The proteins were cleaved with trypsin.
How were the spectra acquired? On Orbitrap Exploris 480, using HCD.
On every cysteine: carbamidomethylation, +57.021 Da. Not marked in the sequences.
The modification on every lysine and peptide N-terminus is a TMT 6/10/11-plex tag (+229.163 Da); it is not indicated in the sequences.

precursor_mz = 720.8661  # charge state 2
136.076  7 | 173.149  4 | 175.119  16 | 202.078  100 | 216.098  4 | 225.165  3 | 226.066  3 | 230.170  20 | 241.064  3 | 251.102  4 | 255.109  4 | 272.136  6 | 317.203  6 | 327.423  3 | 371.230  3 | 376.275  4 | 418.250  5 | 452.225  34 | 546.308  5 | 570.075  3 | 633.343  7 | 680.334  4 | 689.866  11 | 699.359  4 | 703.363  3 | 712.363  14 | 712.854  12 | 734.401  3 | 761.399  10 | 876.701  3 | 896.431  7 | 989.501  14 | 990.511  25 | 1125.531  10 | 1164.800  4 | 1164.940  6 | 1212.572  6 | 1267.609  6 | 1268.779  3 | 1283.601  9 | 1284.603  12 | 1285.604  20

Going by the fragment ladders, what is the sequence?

Precursor m/z = 720.8661, charge = 2+, neutral mass = 1439.718 Da.

y ions: C-terminus first, starting mass water plus a proton (19.018):
y1 175.119: +156.101 = R
y3 452.225: +277.106 = possibly N + Y
y5 680.334: +228.109 = possibly D + L/I, or E + V, or M + P
Mass difference, last y ion to MH+: 760.39 = a gap, not read here

The b series is read from the N-terminus and starts from a proton (1.007):
b1 317.203: +316.196 = S with the terminal +229.16
b2 418.250: +101.047 = T
b3 546.308: +128.058 = Q
b4 633.343: +87.035 = S
b5 761.399: +128.056 = Q
b7 989.501: +228.102 = possibly D + L/I, or E + V, or M + P, or N + N
End of the b ladder to MH+ - H2O: 433.21 = a gap, not read here

Sequence with mass gaps: STQSQ(228.102 Da)(277.106 Da)R.

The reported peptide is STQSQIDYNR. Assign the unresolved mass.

228.102 Da is ID, whose residues add up to 228.111.
277.106 Da is YN, whose residues add up to 277.106.
Whole peptide: calculated 1439.721 Da, measured 1439.718.

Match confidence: almost certain
Fragment matches: y1 (175.119) | y3 (452.225) | y5 (680.334) | b1 (317.203) | b2 (418.250) | b3 (546.308) | b4 (633.343) | b5 (761.399) | b7 (989.501) | y2-NH3 (272.136) | imm. Y (136.076) | tag ion (230.170)